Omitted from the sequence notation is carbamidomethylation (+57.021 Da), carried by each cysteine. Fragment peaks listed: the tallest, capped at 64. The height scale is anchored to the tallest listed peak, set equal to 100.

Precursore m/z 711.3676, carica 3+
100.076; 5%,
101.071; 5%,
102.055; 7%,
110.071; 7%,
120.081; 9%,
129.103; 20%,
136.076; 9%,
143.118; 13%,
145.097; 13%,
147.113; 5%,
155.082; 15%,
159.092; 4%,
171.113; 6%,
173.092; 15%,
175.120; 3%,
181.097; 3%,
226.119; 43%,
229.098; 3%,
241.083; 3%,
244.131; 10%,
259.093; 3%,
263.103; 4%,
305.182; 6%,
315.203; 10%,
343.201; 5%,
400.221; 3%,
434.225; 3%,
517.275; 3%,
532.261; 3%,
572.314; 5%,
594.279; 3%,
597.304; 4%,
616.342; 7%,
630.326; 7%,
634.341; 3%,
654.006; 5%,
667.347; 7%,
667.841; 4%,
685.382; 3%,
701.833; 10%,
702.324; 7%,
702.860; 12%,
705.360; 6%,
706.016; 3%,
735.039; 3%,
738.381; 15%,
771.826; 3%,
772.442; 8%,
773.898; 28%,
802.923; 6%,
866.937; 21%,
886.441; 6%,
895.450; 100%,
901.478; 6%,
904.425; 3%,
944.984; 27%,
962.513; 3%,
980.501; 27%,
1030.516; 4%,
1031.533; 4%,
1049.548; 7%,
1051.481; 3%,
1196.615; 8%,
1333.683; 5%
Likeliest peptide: ATAVGWAAAHFSAEKTVEGTK
Match confidence: 0.99
Mods: none; Mass error: +5.2 ppm; Share of listed intensity explained: 80%; Backbone bonds with an ion: 15 of 20; Order taken from the database: A1-T2, A13-K15, T16-V17, G19-T20
Fragment matches:
100.076; 5% [unassigned],
101.071; 5% [unassigned],
102.055; 7% [imm. E],
110.071; 7% [imm. H],
120.081; 9% [imm. F],
129.103; 20% [y1-H2O],
136.076; 9% [unassigned],
143.118; 13% [int(AV-CO)],
145.097; 13% [a2],
147.113; 5% [y1],
155.082; 15% [b2-H2O],
159.092; 4% [imm. W],
171.113; 6% [int(AV)],
173.092; 15% [b2],
175.120; 3% [unassigned],
181.097; 3% [unassigned],
226.119; 43% [b3-H2O],
229.098; 3% [unassigned],
241.083; 3% [unassigned],
244.131; 10% [b3],
259.093; 3% [unassigned],
263.103; 4% [unassigned],
305.182; 6% [y3],
315.203; 10% [a4],
343.201; 5% [b4],
400.221; 3% [b5],
434.225; 3% [y4],
517.275; 3% [unassigned],
532.261; 3% [unassigned],
572.314; 5% [unassigned],
594.279; 3% [unassigned],
597.304; 4% [unassigned],
616.342; 7% [unassigned],
630.326; 7% [y18 3+],
634.341; 3% [y6],
654.006; 5% [y19 3+],
667.347; 7% [y12 2+],
667.841; 4% [unassigned],
685.382; 3% [unassigned],
701.833; 10% [unassigned],
702.324; 7% [unassigned],
702.860; 12% [y13 2+],
705.360; 6% [prec-H2O 3+],
706.016; 3% [unassigned],
735.039; 3% [unassigned],
738.381; 15% [y14 2+],
771.826; 3% [unassigned],
772.442; 8% [unassigned],
773.898; 28% [y15 2+],
802.923; 6% [unassigned],
866.937; 21% [y16 2+],
886.441; 6% [y17-H2O 2+],
895.450; 100% [y17 2+],
901.478; 6% [unassigned],
904.425; 3% [unassigned],
944.984; 27% [y18 2+],
962.513; 3% [y9],
980.501; 27% [y19 2+],
1030.516; 4% [unassigned],
1031.533; 4% [y10-H2O],
1049.548; 7% [y10],
1051.481; 3% [unassigned],
1196.615; 8% [y11],
1333.683; 5% [y12]

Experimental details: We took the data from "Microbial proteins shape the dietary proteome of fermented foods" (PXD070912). The sample: material: tempeh; extract: SDS lysate, S-Trap tryptic peptides. Digestion enzyme: trypsin. Mass spectrometer Orbitrap Exploris 480, fragmentation HCD.